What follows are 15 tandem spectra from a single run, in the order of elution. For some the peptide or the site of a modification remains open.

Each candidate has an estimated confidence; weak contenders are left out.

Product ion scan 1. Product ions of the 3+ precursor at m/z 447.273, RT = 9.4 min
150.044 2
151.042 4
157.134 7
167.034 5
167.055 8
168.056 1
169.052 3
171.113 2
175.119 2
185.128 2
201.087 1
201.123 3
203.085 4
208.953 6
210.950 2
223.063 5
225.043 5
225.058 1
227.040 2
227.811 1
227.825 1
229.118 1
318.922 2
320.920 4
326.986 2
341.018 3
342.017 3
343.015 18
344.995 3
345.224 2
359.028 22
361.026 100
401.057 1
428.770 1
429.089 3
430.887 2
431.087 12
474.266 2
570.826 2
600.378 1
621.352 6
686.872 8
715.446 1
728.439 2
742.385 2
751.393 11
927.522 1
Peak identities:
| m/z | ion |
|---|---|
| 175.12 | y1 +R |
| 600.38 | y5 |
| 728.44 | y6 +Q |
| 428.77 | y7^2 +K |
| 185.13 | b2 +AI |
| 157.13 | a2 |
Shortlist:
1. AIAEVKQAILQR (confidence 0.90)
Mods: none
Molecular formula: C59H106N18O17

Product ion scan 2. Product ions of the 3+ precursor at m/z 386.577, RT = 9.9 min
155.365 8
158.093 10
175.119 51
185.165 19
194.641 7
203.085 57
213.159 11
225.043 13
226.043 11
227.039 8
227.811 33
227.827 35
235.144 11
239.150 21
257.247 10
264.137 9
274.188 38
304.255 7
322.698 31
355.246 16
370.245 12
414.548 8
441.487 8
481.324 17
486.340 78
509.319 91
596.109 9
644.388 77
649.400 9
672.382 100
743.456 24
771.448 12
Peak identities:
| m/z | ion |
|---|---|
| 175.12 | y1 +R |
| 274.19 | y2 +V |
| 486.34 | y4 +VL |
| 649.40 | y5 +Y |
| 355.25 | b3 +VRV |
| 509.32 | b5 +PG |
| 672.38 | b6 +Y |
| 771.45 | b7 +V |
| 158.09 | y1-NH3 |
| 370.25 | y3-NH3 |
| 239.15 | b2-NH3 |
| 481.32 | a5 |
| 644.39 | a6 |
| 743.46 | a7 |
| 185.17 | internal-VL-CO |
| 213.16 | internal-VL |
Shortlist:
1. VRVPGYVLVR (confidence 0.99)
Mods: none
Molecular formula: C54H92N16O12

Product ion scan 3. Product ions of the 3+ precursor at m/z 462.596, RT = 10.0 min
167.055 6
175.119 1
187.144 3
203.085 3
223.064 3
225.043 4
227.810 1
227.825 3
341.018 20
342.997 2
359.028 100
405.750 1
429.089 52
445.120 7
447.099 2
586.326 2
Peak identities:
| m/z | ion |
|---|---|
| 175.12 | y1 +R |
| 586.33 | y9^2 |
| 187.14 | a2 |
Shortlist:
1. TIEILRDQIER (confidence 0.60)

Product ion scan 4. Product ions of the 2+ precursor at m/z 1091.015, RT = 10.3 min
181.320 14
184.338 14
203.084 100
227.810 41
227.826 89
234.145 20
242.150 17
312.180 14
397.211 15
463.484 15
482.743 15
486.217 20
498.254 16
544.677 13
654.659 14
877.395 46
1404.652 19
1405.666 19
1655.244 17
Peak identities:
| m/z | ion |
|---|---|
| 234.15 | y2 +SK |
| 397.21 | y3 +Y |
| 498.25 | y4 +T |
| 877.40 | y7 +TYD |
| 1404.65 | y12 |
| 242.15 | b2 +IQ |
| 486.22 | b4 +DE |
| 1405.67 | b12 |
Shortlist:
1. IQDEYKDAELVTYDTYSK (confidence 0.90)
Mods: none
Molecular formula: C97H145N21O36

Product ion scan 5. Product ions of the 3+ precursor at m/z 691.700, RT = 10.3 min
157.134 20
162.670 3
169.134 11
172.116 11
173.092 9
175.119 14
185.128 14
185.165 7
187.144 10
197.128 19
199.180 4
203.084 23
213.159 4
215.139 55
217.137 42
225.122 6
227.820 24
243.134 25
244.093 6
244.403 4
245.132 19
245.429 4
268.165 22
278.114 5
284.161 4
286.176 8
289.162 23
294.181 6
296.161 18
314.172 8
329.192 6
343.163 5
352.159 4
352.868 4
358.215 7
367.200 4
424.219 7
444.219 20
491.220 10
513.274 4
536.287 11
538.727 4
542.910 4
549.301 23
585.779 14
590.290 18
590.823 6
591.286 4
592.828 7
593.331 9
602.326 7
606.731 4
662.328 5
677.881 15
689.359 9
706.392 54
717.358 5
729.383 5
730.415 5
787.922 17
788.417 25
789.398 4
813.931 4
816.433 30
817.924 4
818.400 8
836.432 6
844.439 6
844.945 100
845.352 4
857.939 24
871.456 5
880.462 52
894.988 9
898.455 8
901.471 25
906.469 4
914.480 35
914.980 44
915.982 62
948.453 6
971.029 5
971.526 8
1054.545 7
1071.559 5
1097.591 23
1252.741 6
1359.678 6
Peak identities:
| m/z | ion |
|---|---|
| 175.12 | y1 +R |
| 329.19 | y3 +GP |
| 1071.56 | y11 |
| 536.29 | y11^2 |
| 592.83 | y12^2 +I |
| 677.88 | y14^2 +GL |
| 706.39 | y15^2 +G |
| 787.92 | y16^2 +Y |
| 816.43 | y17^2 +G |
| 844.95 | y18^2 +G |
| 880.46 | y19^2 +A |
| 915.98 | y20^2 +A |
| 243.13 | b2 +EL |
| 314.17 | b3 +A |
| 901.47 | b20^2 |
| 898.46 | y9-NH3 |
| 1054.55 | y11-NH3 |
| 836.43 | y18-NH3^2 |
| 871.46 | y19-H2O^2 |
| 225.12 | b2-H2O |
| 296.16 | b3-H2O |
| 367.20 | b4-H2O |
| 424.22 | b5-H2O |
| 215.14 | a2 |
| 286.18 | a3 |
| 157.13 | internal-LA-CO |
| 185.13 | internal-LA |
| 278.11 | internal-GGY |
| 593.33 | y12^2+i |
| 788.42 | y16^2+i |
Shortlist:
1. ELAAGGYGGLIGVGQGSTRGPR (confidence 0.99)
Mods: none
Molecular formula: C88H145N29O29

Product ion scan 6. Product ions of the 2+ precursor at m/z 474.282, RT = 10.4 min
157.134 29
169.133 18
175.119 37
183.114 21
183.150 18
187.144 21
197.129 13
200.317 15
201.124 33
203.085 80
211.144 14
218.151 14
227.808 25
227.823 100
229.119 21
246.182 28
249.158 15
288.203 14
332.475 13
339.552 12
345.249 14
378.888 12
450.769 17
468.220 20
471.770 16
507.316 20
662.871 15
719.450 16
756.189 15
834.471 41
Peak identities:
| m/z | ion |
|---|---|
| 246.18 | y2 +VK |
| 345.25 | y3 +V |
| 719.45 | y6 +QVF |
| 834.47 | y7 +D |
| 229.12 | b2 +LD |
| 201.12 | a2 |
Shortlist:
1. LDQVFVVK (confidence 0.98)
Mods: none
Molecular formula: C45H74N10O12

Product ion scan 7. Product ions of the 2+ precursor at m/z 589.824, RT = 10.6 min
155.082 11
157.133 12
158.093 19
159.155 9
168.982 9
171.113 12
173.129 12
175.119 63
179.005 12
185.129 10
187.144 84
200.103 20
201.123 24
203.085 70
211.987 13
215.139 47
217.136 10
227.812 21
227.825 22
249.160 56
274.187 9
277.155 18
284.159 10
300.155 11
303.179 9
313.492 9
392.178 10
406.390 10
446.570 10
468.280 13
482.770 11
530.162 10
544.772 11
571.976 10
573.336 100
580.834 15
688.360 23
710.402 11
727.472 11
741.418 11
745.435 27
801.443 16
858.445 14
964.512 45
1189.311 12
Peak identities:
| m/z | ion |
|---|---|
| 175.12 | y1 +R |
| 573.34 | y5 |
| 688.36 | y6 +D |
| 801.44 | y7 +I |
| 964.51 | y8 +Y |
| 215.14 | b2 +TI |
| 158.09 | y1-NH3 |
| 187.14 | a2 |
| 173.13 | internal-SI-CO |
| 201.12 | internal-SI |
| 249.16 | internal-IY-CO |
| 277.16 | internal-IY |
Shortlist:
1. TIYIDPSITR (confidence 0.99)
Mods: none
Molecular formula: C53H87N13O17

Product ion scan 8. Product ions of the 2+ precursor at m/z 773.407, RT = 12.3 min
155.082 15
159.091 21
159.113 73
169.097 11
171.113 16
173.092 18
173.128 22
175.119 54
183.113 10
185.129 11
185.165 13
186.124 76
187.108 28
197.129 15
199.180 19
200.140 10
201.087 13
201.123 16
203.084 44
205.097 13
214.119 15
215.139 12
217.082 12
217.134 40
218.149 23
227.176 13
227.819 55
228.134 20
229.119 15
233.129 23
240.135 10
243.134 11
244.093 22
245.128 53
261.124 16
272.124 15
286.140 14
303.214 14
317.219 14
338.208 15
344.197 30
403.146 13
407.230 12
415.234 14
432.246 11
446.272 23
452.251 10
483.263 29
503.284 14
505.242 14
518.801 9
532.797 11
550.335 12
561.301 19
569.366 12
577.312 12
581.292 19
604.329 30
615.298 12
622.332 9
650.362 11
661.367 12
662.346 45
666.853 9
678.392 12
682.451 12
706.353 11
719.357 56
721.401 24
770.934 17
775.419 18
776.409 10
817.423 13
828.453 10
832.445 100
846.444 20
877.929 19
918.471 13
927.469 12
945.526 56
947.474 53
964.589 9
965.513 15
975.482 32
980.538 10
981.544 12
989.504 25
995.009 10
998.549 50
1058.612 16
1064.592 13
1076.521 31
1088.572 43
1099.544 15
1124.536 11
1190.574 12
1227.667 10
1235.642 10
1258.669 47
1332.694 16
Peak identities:
| m/z | ion |
|---|---|
| 505.24 | y4 |
| 817.42 | y7 +LAQ |
| 918.47 | y8 +T |
| 989.50 | y9 +A |
| 1088.57 | y10 +V |
| 1235.64 | y11 +F |
| 1332.69 | y12 +P |
| 666.85 | y12^2 |
| 214.12 | b2 +NV |
| 186.12 | a2 |
Shortlist:
1. NVPFVATLAQHVYS (confidence 0.90)
Mods: none
Molecular formula: C72H108N18O20
Further peaks fit a co-eluting peptide: KVVLELGGSDPYILLDTADVAK/3 at m/z 772.76, with y2 218.15, y3 317.22, y4 432.25, y5 503.28, b5 569.37, y6 604.33, b6 682.45, y7 719.36, y8 832.45, y9 945.53, b10 998.55, y10 1058.61, b12 1258.67

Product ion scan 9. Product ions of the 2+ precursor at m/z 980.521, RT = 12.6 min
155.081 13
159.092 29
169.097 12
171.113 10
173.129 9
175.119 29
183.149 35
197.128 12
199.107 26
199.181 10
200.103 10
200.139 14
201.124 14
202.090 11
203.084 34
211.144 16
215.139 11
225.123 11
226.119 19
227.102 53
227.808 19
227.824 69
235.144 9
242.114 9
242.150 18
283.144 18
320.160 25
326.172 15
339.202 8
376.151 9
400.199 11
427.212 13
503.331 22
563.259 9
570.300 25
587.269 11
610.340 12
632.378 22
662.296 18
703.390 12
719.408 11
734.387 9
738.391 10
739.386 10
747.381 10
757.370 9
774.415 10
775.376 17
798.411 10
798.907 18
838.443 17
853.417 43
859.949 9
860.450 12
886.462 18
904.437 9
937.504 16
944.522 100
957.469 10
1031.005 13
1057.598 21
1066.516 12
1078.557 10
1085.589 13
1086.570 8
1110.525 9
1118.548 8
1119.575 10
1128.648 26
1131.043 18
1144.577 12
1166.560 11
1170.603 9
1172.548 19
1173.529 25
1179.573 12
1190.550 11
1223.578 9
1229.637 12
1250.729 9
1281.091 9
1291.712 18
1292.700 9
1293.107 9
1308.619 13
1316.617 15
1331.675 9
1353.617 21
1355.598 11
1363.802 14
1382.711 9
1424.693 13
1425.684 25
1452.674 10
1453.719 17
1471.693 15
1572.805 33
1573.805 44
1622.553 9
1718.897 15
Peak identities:
| m/z | ion |
|---|---|
| 632.38 | y5 |
| 719.41 | y6 +S |
| 944.52 | y8 +PQ |
| 1057.60 | y9 +L |
| 1128.65 | y10 +A |
| 1291.71 | y11 +Y |
| 739.39 | y12^2 +W |
| 1718.90 | y15 +PGS |
| 859.95 | y15^2 |
| 242.15 | b2 +LQ |
| 339.20 | b3 +P |
| 225.12 | b2-NH3 |
| 159.09 | immonium W |
| 860.45 | y15^2+i |
Shortlist:
1. LQPGSWYALPQSPQLFK (confidence 0.99)
Mods: none
Molecular formula: C94H138N22O24

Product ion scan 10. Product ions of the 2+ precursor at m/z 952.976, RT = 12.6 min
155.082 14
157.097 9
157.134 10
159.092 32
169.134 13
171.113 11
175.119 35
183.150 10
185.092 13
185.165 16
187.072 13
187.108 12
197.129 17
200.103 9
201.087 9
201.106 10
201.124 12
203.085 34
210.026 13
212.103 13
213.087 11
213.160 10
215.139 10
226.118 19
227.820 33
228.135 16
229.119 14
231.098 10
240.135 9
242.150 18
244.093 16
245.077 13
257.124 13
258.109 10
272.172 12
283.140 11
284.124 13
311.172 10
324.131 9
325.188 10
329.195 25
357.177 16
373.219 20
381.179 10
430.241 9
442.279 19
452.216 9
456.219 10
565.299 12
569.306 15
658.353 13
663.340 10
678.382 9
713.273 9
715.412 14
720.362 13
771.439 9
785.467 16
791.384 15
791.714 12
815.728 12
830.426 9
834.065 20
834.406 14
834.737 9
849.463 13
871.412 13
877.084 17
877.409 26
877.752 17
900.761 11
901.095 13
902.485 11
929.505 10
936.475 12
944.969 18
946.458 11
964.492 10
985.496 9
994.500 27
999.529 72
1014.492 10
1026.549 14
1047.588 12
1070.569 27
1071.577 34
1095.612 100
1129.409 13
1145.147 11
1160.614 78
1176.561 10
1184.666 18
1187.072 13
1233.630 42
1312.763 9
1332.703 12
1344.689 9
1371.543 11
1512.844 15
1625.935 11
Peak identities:
| m/z | ion |
|---|---|
| 175.12 | y1 +R |
| 329.20 | y3 +PG |
| 442.28 | y4 +I |
| 720.36 | y6 +YD |
| 964.49 | y8 +ML |
| 1160.61 | y10 +PV |
Shortlist:
1. AAADSTDLPVMLYDIPGR (confidence 0.90)
Mods: none
Molecular formula: C83H133N21O28S

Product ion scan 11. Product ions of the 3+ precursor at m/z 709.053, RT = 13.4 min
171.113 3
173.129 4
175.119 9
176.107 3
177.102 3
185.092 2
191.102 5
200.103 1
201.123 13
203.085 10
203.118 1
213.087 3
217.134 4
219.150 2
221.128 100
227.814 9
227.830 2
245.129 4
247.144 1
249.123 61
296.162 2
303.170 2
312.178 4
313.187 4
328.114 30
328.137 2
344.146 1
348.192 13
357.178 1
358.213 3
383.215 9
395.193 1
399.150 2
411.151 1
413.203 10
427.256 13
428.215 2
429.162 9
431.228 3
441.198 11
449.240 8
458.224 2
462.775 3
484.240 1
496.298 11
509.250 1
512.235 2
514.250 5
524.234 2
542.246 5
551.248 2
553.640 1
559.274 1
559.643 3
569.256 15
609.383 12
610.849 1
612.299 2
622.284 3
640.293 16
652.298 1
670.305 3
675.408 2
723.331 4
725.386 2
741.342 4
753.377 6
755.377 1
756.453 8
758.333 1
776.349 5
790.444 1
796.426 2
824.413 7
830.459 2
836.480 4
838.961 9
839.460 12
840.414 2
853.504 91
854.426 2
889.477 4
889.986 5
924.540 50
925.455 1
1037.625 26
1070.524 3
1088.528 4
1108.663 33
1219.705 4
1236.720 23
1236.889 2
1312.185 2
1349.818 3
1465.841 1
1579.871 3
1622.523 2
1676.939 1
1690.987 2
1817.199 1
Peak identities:
| m/z | ion |
|---|---|
| 175.12 | y1 +R |
| 312.18 | y2 +H |
| 383.22 | y3 +A |
| 496.30 | y4 +L |
| 609.38 | y5 +I |
| 756.45 | y6 +F |
| 853.50 | y7 +P |
| 427.26 | y7^2 |
| 924.54 | y8 +A |
| 462.78 | y8^2 |
| 1037.63 | y9 +L |
| 1108.66 | y10 +A |
| 1236.72 | y11 +Q |
| 675.41 | y12^2 +I |
| 1579.87 | y14 +DD |
| 838.96 | y15^2 +P |
| 889.48 | y16^2 +T |
| 249.12 | b2 +TF |
| 348.19 | b3 +V |
| 449.24 | b4 +T |
| 776.35 | b7 +PDD |
| 1088.53 | b10 +IQA |
| 836.48 | y7-NH3 |
| 1219.71 | y11-NH3 |
| 431.23 | b4-H2O |
| 758.33 | b7-H2O |
| 1070.52 | b10-H2O |
| 221.13 | a2 |
| 173.13 | internal-VT-CO |
| 185.09 | internal-PD-CO |
| 200.10 | internal-QA |
| 201.12 | internal-VT |
| 213.09 | internal-PD |
| 217.13 | internal-PF-CO |
| 219.15 | internal-FV-CO |
| 245.13 | internal-PF |
| 247.14 | internal-FV |
| 313.19 | internal-IQA |
| 328.11 | internal-PDD |
| 344.15 | internal-DDI |
| 357.18 | internal-DIQ |
| 358.21 | internal-PFI |
| 413.20 | internal-VTPD |
| 428.22 | internal-DIQA |
| 429.16 | internal-TPDD |
| 441.20 | internal-PDDI |
| 569.26 | internal-PDDIQ |
| 640.29 | internal-PDDIQA |
| 839.46 | y15^2+i |
| 889.99 | y16^2+i |
Shortlist:
1. TFVTPDDIQALAPFILAHR (confidence 0.99)
Mods: none
Molecular formula: C99H153N25O27

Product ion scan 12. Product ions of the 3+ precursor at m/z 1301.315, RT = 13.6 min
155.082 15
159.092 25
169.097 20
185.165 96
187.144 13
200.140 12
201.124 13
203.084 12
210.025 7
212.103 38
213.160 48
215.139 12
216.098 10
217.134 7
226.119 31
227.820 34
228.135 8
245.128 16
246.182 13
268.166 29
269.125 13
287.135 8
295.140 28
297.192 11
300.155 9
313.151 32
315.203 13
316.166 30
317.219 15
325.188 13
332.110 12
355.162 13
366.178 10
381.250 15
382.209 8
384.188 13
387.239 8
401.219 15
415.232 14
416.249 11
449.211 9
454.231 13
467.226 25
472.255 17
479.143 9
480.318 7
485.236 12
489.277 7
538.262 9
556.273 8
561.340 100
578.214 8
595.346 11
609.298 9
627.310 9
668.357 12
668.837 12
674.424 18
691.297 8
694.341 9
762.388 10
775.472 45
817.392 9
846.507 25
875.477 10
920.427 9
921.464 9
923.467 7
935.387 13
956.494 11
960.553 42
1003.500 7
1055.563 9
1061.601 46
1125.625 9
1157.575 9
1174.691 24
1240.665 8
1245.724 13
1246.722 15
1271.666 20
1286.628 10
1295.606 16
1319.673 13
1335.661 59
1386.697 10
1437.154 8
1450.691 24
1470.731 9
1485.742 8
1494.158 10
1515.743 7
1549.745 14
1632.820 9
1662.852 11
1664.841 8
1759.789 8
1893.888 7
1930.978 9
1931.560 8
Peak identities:
| m/z | ion |
|---|---|
| 315.20 | y3 +PAK |
| 416.25 | y4 +T |
| 694.34 | y6 +YD |
| 921.46 | y8 +NL |
| 1335.66 | y12 |
| 1450.69 | y13 +D |
| 1549.75 | y14 +V |
| 1662.85 | y15 +I |
| 215.14 | b2 +TL |
| 401.22 | b3 +W |
| 472.26 | b4 +A |
| 1286.63 | b12 |
| 1515.74 | b14 +TQ |
| 200.14 | y2-H2O |
| 201.12 | y2-NH3 |
| 297.19 | y3-H2O |
| 1271.67 | y12-CH4SO |
| 1386.70 | y13-CH4SO |
| 956.49 | y18-H2O^2 |
| 187.14 | a2 |
| 159.09 | immonium W |
Shortlist:
1. TLWAPDDTITATTQIEGSAPAVIVDPGM(ox)LNLYDTPAK (confidence 0.85)
Mods: oxidation on M28
Molecular formula: C173H273N41O59S

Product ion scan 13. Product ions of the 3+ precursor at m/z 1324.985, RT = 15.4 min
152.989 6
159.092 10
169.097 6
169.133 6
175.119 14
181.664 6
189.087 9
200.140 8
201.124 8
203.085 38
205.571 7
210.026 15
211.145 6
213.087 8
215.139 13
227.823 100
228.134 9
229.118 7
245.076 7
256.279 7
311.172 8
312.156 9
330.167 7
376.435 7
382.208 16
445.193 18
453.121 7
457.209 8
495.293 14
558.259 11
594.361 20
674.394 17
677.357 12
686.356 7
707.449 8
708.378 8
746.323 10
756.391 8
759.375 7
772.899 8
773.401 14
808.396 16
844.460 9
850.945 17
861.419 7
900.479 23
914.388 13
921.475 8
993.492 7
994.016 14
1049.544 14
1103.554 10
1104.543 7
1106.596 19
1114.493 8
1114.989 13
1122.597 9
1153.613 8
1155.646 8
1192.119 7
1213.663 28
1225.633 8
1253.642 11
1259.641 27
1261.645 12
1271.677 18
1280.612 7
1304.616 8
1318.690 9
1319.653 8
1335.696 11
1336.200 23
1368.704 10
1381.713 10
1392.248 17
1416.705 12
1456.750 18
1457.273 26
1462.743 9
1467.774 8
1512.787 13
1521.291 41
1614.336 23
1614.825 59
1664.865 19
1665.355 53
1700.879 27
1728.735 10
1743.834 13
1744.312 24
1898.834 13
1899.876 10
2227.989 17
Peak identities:
| m/z | ion |
|---|---|
| 175.12 | y1 +R |
| 674.39 | y5 |
| 1318.69 | y11 |
| 708.38 | y12^2 +P |
| 772.90 | y13^2 +E |
| 1700.88 | y15 +GV |
| 850.95 | y15^2 |
| 900.48 | y16^2 +V |
| 1106.60 | y20^2 |
| 1213.66 | y22^2 +TL |
| 1335.70 | y24^2 +ED |
| 1392.25 | y25^2 +I |
| 1456.75 | y26^2 +E |
| 1521.29 | y27^2 +E |
| 1614.34 | y28^2 +W |
| 1664.87 | y29^2 +T |
| 330.17 | b3 +DTL |
| 445.19 | b4 +D |
| 746.32 | b7 +EAT |
| 312.16 | b3-H2O |
| 914.39 | b8-H2O |
| 189.09 | a2 |
| 558.26 | internal-WEEI |
| 159.09 | immonium W |
| 773.40 | y13^2+i |
| 1336.20 | y24^2+i |
| 1614.83 | y28^2+i |
| 1665.36 | y29^2+i |
Shortlist:
1. DTLDEATWEEIEDTLILADVGVEPTSELVDTLRER (confidence 0.99)
Mods: none
Molecular formula: C171H274N42O66

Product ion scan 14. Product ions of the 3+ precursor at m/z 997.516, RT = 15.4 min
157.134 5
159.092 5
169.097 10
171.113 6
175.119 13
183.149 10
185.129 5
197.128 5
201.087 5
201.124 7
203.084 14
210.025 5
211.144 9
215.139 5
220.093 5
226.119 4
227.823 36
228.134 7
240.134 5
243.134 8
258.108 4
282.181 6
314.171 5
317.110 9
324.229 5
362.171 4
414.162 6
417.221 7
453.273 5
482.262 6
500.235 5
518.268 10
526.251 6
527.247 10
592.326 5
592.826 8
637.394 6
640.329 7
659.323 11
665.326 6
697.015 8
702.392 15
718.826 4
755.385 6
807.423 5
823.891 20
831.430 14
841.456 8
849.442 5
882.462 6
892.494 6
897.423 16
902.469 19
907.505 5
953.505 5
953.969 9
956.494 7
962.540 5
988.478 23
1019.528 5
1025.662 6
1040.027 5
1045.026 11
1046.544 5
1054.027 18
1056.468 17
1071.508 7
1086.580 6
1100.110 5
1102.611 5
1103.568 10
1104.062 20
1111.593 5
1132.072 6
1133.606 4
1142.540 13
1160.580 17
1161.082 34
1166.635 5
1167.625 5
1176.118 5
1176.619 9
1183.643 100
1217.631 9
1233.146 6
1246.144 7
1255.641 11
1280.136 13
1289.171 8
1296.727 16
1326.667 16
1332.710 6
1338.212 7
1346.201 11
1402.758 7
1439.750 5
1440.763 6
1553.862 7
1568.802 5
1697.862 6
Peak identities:
| m/z | ion |
|---|---|
| 841.46 | y6 |
| 956.49 | y7 +D |
| 1071.51 | y8 +D |
| 1142.54 | y9 +A |
| 1255.64 | y10 +L |
| 1326.67 | y11 +A |
| 1439.75 | y12 +I |
| 1568.80 | y13 +E |
| 1697.86 | y14 +E |
| 1019.53 | y17^2 +VQL |
| 1111.59 | y19^2 +LA |
| 1176.12 | y20^2 +E |
| 1289.17 | y22^2 +LL |
| 317.11 | b4 |
| 414.16 | b5 +P |
| 527.25 | b6 +L |
| 640.33 | b7 +L |
| 882.46 | b9 +EL |
| 953.51 | b10 +A |
| 1046.54 | y18-NH3^2 |
| 1176.62 | y20^2+i |
| 1440.76 | y12+i |
Shortlist:
1. SGGDPLLELAVQLEEIALADDYFVERK (confidence 0.99)
Mods: none
Molecular formula: C134H212N32O45

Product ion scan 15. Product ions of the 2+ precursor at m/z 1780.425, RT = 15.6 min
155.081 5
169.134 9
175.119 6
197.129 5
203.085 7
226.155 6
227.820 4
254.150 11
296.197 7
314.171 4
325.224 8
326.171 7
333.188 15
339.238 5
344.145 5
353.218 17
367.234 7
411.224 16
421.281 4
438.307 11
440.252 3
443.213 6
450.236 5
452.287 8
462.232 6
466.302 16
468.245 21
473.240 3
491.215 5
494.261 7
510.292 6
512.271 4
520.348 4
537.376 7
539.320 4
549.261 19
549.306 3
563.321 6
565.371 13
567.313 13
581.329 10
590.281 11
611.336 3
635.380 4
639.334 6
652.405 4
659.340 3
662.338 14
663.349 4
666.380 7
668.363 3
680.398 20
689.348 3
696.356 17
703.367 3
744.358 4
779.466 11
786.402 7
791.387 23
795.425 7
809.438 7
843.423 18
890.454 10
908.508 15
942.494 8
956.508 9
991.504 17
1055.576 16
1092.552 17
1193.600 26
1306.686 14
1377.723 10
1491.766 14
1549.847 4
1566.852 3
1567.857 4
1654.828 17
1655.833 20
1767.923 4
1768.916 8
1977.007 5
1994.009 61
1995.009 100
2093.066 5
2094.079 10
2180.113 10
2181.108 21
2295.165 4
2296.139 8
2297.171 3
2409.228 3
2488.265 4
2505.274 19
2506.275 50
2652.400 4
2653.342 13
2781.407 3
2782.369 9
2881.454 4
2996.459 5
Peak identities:
| m/z | ion |
|---|---|
| 175.12 | y1 +R |
| 333.19 | y3 +GT |
| 462.23 | y4 +E |
| 549.26 | y5 +S |
| 791.39 | y7 +EL |
| 890.45 | y8 +V |
| 991.50 | y9 +T |
| 1092.55 | y10 +T |
| 1193.60 | y11 +T |
| 1306.69 | y12 +L |
| 1377.72 | y13 +A |
| 1491.77 | y14 +N |
| 1654.83 | y15 +Y |
| 1767.92 | y16 +I |
| 1994.01 | y18 +PE |
| 2093.07 | y19 +V |
| 2180.11 | y20 +S |
| 2505.27 | y23 +PLD |
| 2781.41 | y25 +EF |
| 367.23 | b4 |
| 466.30 | b5 +V |
| 565.37 | b6 +V |
| 680.40 | b7 +D |
| 779.47 | b8 +V |
| 908.51 | b9 +E |
| 1055.58 | b10 +F |
| 1566.85 | b15 |
| 2488.27 | y23-NH3 |
| 2652.40 | b25-H2O |
| 2881.45 | b27-NH3 |
| 339.24 | a4 |
| 438.31 | a5 |
| 537.38 | a6 |
| 652.41 | a7 |
| 155.08 | internal-GP |
| 169.13 | internal-PV-CO |
| 197.13 | internal-PV |
| 254.15 | internal-GPV |
| 296.20 | internal-PVV |
| 314.17 | internal-VVD |
| 326.17 | internal-PLD |
| 344.15 | internal-DVE |
| 353.22 | internal-GPVV |
| 411.22 | internal-PVVD |
| 443.21 | internal-VDVE |
| 473.24 | internal-VEFP |
| 491.22 | internal-DVEF |
| 510.29 | internal-PVVDV |
| 512.27 | internal-PLDSV |
| 639.33 | internal-PVVDVE |
| 1567.86 | b15+i |
| 1655.83 | y15+i |
| 1768.92 | y16+i |
| 1995.01 | y18+i |
| 2094.08 | y19+i |
| 2181.11 | y20+i |
| 2506.28 | y23+i |
Shortlist:
1. VIGPVVDVEFPLDSVPEIYNALTTTVELSEGTR (confidence 0.99)
Mods: none
Molecular formula: C160H255N37O54

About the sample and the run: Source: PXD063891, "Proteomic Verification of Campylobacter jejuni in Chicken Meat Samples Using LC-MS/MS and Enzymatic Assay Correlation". Digestion was done with trypsin. MS used: Orbitrap Exploris 240.